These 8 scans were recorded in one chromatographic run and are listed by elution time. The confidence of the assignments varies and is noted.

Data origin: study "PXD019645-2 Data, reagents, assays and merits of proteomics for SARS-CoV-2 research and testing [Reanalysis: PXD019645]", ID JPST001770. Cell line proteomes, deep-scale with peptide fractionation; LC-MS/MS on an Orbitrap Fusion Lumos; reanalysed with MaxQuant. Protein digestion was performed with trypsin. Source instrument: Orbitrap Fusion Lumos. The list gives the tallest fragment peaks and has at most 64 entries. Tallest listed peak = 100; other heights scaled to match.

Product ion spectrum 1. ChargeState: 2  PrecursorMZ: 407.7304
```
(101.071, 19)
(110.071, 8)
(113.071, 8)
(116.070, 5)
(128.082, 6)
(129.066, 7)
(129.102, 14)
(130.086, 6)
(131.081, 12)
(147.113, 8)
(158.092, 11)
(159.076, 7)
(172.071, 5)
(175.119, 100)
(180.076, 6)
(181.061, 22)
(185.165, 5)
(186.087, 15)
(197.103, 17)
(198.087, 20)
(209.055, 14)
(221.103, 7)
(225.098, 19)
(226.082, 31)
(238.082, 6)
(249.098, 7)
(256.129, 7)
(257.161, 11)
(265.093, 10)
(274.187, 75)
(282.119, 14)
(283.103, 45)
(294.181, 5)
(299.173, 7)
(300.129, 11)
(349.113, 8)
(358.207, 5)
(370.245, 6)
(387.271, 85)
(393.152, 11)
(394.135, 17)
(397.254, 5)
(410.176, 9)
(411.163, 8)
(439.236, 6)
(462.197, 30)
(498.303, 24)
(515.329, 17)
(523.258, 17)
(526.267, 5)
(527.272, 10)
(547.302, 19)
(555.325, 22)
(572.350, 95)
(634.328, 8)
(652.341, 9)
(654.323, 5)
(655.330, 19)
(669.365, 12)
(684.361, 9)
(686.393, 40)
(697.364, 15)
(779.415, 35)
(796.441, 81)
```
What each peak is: 175.119 -> y1 | 274.187 -> y2 | 387.271 -> y3 | 515.329 -> y4 | 572.350 -> y5 | 686.393 -> y6 | 300.129 -> b3 | 158.092 -> y1-NH3 | 257.161 -> y2-NH3 | 370.245 -> y3-NH3 | 498.303 -> y4-NH3 | 555.325 -> y5-NH3 | 669.365 -> y6-NH3 | 225.098 -> b2-H2O | 226.082 -> b2-NH3 | 282.119 -> b3-H2O | 283.103 -> b3-NH3 | 410.176 -> b4-H2O | 411.163 -> b4-NH3 | 523.258 -> b5-H2O | 101.071 -> a1 | 172.071 -> NG internal | 186.087 -> GQ internal | 299.173 -> GQL internal
Match: QNGQLVR, confident
Modified residues: none | Chemical formula: C33H59N13O11 | Matched intensity: 58% | Observed mass: 813.446 Da

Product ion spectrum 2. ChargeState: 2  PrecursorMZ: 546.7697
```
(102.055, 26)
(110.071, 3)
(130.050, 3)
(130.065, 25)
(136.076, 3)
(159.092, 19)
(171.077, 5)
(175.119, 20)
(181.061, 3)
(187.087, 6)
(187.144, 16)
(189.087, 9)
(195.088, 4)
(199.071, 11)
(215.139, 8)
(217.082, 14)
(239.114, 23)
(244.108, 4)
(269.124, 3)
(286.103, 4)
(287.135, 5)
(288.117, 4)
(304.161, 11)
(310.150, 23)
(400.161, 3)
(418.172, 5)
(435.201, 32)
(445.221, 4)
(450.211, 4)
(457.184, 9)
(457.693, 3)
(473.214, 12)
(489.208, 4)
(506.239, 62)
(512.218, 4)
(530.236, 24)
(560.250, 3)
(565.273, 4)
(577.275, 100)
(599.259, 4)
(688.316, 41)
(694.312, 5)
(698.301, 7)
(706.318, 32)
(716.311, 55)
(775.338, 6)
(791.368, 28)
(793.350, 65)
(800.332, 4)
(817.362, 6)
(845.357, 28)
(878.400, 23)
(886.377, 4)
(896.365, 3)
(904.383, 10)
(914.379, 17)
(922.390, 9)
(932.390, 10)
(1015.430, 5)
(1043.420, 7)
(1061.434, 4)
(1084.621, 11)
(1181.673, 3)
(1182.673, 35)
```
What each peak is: 175.119 -> y1 | 304.161 -> y2 | 565.273 -> y4 | 694.312 -> y5 | 791.368 -> y6 | 878.400 -> y7 | 215.139 -> b2 | 287.135 -> y2-NH3 | 187.144 -> a2 | 102.055 -> imm. E
Match: TLSPEFNER, probable
Modified residues: none | Chemical formula: C47H73N13O17 | Matched intensity: 15% | Observed mass: 1091.525 Da

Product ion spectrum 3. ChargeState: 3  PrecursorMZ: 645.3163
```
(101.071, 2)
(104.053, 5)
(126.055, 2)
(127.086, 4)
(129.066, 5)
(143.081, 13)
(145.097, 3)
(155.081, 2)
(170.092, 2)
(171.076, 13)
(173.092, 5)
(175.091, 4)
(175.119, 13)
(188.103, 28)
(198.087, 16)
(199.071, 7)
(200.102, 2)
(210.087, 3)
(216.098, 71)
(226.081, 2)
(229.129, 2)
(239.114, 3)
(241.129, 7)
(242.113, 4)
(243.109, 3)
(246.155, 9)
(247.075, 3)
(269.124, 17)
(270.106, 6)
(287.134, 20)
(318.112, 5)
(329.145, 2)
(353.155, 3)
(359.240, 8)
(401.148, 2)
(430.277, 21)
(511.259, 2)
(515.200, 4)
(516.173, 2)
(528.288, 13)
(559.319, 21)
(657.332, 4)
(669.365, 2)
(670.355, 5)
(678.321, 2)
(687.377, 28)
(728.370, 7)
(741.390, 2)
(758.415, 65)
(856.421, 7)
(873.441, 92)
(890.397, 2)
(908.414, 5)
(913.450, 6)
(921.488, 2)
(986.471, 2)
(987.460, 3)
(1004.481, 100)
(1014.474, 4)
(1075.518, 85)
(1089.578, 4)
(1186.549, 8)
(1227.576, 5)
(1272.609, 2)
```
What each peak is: 175.119 -> y1 | 528.288 -> y4 | 657.332 -> y5 | 728.370 -> y6 | 856.421 -> y7 | 913.450 -> y8 | 239.114 -> b2 | 353.155 -> b3 | 678.321 -> b6 | 908.414 -> b8 | 890.397 -> b8-H2O | 1004.481 -> b9-NH3 | 329.145 -> QAE internal | 101.071 -> imm. Q
Match: THNPDLTELGQAEPQQR, confident
Modified residues: none | Chemical formula: C80H128N26O30 | Matched intensity: 21% | Observed mass: 1932.927 Da

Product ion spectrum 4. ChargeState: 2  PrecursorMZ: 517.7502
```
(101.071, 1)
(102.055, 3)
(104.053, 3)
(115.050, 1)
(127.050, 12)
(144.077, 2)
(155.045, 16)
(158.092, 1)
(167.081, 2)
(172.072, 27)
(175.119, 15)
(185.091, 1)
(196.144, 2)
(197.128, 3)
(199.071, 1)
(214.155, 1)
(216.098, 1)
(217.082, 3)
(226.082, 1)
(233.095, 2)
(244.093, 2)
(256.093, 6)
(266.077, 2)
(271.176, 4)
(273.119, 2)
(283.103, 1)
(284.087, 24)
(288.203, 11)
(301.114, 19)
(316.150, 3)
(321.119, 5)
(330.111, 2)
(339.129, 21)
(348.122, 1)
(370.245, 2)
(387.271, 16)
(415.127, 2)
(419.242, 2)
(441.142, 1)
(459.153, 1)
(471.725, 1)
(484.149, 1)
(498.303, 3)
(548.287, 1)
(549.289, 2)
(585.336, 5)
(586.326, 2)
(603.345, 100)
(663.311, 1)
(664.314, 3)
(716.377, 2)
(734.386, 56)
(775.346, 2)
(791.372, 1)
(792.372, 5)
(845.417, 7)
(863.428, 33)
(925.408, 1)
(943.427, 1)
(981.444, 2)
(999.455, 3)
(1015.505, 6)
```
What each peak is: 175.119 -> y1 | 288.203 -> y2 | 387.271 -> y3 | 603.345 -> y5 | 734.386 -> y6 | 863.428 -> y7 | 172.072 -> b2 | 301.114 -> b3 | 158.092 -> y1-NH3 | 271.176 -> y2-NH3 | 370.245 -> y3-NH3 | 498.303 -> y4-H2O | 585.336 -> y5-H2O | 716.377 -> y6-H2O | 845.417 -> y7-H2O | 155.045 -> b2-NH3 | 283.103 -> b3-H2O | 284.087 -> b3-NH3 | 415.127 -> b4-NH3 | 144.077 -> a2 | 273.119 -> a3 | 199.071 -> SE-H2O internal | 216.098 -> NE-CO internal | 217.082 -> SE internal | 226.082 -> NE-H2O internal | 244.093 -> NE internal | 316.150 -> SEV internal | 330.111 -> EMS-H2O internal | 348.122 -> EMS internal | 102.055 -> imm. E | 104.053 -> imm. M
Match: GNEMSEVLR, confident
Modified residues: none | Chemical formula: C41H71N13O16S | Matched intensity: 79% | Observed mass: 1033.486 Da

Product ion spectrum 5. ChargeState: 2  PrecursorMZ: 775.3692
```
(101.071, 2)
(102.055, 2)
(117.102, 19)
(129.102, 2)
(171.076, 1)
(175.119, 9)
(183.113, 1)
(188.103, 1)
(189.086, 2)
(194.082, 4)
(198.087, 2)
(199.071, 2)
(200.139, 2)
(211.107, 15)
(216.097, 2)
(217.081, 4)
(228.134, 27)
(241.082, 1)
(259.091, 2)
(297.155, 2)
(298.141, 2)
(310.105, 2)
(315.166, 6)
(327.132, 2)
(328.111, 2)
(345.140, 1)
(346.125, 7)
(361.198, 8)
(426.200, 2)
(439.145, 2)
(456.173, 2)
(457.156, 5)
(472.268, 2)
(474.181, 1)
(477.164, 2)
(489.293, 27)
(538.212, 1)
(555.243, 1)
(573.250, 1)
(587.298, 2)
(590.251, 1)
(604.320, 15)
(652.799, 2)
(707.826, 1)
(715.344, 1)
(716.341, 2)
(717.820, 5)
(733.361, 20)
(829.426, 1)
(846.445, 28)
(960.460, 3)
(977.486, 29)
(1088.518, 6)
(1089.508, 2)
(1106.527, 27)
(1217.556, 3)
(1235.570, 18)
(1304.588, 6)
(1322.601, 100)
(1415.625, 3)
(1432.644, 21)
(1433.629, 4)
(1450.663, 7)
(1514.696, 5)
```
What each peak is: 175.119 -> y1 | 361.198 -> y2 | 489.293 -> y3 | 604.320 -> y4 | 733.361 -> y5 | 846.445 -> y6 | 977.486 -> y7 | 1106.527 -> y8 | 1235.570 -> y9 | 1322.601 -> y10 | 1450.663 -> y11 | 228.134 -> b2 | 315.166 -> b3 | 573.250 -> b5 | 472.268 -> y3-NH3 | 587.298 -> y4-NH3 | 716.341 -> y5-NH3 | 829.426 -> y6-NH3 | 960.460 -> y7-NH3 | 1088.518 -> y8-H2O | 1089.508 -> y8-NH3 | 1217.556 -> y9-H2O | 1304.588 -> y10-H2O | 652.799 -> y10-H2O 2+ | 1432.644 -> y11-H2O | 1433.629 -> y11-NH3 | 211.107 -> b2-NH3 | 297.155 -> b3-H2O | 298.141 -> b3-NH3 | 426.200 -> b4-H2O | 555.243 -> b5-H2O | 200.139 -> a2 | 188.103 -> QS-CO internal | 189.086 -> SE-CO internal | 198.087 -> QS-H2O internal | 199.071 -> SE-H2O internal | 216.097 -> QS internal | 217.081 -> SE internal | 241.082 -> EE-H2O internal | 259.091 -> EE internal | 327.132 -> QSE-H2O internal | 328.111 -> SEE-H2O internal | 345.140 -> QSE internal | 346.125 -> SEE internal | 474.181 -> QSEE internal | 477.164 -> SEEM internal | 101.071 -> imm. Q | 102.055 -> imm. E
Match: VQSEEMLEDKWR, confident
Modified residues: none | Chemical formula: C66H104N18O23S | Matched intensity: 89% | Observed mass: 1548.724 Da

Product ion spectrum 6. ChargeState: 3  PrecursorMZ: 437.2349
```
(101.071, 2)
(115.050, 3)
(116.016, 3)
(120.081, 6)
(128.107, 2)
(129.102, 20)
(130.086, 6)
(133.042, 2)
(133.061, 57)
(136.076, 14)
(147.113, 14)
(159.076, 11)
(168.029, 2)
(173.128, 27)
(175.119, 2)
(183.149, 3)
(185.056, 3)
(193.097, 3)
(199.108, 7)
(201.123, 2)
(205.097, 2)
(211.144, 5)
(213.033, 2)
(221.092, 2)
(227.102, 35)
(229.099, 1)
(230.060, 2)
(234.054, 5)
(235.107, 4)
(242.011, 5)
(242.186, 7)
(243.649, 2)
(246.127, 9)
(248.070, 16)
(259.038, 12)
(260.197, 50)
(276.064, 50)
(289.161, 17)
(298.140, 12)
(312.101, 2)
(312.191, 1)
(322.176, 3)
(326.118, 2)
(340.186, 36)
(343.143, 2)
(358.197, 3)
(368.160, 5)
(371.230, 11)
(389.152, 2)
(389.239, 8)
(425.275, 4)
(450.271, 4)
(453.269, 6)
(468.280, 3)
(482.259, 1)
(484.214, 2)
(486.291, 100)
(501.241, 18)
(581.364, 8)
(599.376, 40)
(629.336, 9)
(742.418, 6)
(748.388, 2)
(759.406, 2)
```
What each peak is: 175.119 -> y1 | 289.161 -> y2 | 501.241 -> y4 | 629.336 -> y5 | 742.418 -> y6 | 201.123 -> b2 | 484.214 -> y4-NH3 | 173.128 -> a2 | 120.081 -> imm. F | 136.076 -> imm. Y
Match: TVFGYLKPDNR, probable
Modified residues: none | Chemical formula: C60H92N16O17 | Matched intensity: 15% | Observed mass: 1308.683 Da

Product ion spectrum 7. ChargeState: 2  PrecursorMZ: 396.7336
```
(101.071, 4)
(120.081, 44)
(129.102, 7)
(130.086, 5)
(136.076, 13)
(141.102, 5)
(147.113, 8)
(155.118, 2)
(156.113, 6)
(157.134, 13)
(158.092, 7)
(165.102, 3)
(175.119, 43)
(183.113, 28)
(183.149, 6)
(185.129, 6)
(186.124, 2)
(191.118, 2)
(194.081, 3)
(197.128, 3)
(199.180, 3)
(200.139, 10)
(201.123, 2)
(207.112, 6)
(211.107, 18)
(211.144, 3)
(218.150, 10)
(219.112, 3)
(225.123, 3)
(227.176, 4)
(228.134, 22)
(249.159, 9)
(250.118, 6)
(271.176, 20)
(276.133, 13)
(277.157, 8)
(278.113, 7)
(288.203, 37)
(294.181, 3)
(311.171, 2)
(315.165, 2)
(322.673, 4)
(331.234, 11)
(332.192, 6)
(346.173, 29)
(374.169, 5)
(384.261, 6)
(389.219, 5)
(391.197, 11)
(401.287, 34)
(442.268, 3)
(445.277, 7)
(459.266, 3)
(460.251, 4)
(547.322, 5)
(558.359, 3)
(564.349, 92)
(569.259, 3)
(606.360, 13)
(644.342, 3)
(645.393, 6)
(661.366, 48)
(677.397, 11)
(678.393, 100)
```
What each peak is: 147.113 -> y1 | 218.150 -> y2 | 332.192 -> y3 | 445.277 -> y4 | 558.359 -> y5 | 645.393 -> y6 | 129.102 -> y1-H2O | 130.086 -> y1-NH3 | 200.139 -> y2-H2O | 201.123 -> y2-NH3 | 315.165 -> y3-NH3 | 207.112 -> a2 | 120.081 -> imm. F
Match: FSILNAK, likely; else FSLLNAK, unlikely
Observed mass: 791.453 Da

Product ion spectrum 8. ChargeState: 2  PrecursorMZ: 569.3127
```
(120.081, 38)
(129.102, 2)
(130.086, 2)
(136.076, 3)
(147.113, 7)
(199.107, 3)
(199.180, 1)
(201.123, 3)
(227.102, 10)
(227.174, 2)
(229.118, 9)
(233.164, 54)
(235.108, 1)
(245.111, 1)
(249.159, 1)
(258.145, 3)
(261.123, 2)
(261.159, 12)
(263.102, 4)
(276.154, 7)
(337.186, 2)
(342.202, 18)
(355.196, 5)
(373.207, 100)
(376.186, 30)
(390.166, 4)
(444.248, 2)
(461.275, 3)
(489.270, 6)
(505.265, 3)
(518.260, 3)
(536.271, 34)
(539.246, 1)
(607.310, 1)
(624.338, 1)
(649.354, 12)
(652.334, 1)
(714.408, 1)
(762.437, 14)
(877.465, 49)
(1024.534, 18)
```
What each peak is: 147.113 -> y1 | 276.154 -> y2 | 373.207 -> y3 | 536.271 -> y4 | 649.354 -> y5 | 762.437 -> y6 | 877.465 -> y7 | 1024.534 -> y8 | 261.159 -> b2 | 376.186 -> b3 | 489.270 -> b4 | 129.102 -> y1-H2O | 130.086 -> y1-NH3 | 258.145 -> y2-H2O | 355.196 -> y3-H2O | 518.260 -> y4-H2O | 233.164 -> a2 | 461.275 -> a4 | 199.107 -> PE-CO internal | 199.180 -> LL-CO internal | 201.123 -> DL-CO internal | 227.102 -> PE internal | 227.174 -> LL internal | 229.118 -> DL internal | 235.108 -> FD-CO internal | 261.123 -> YP internal | 263.102 -> FD internal | 342.202 -> DLL internal | 390.166 -> YPE internal | 505.265 -> DLLY internal | 120.081 -> imm. F | 136.076 -> imm. Y
Match: LFDLLYPEK, confident
Modified residues: none | Chemical formula: C56H84N10O15 | Matched intensity: 97% | Observed mass: 1136.611 Da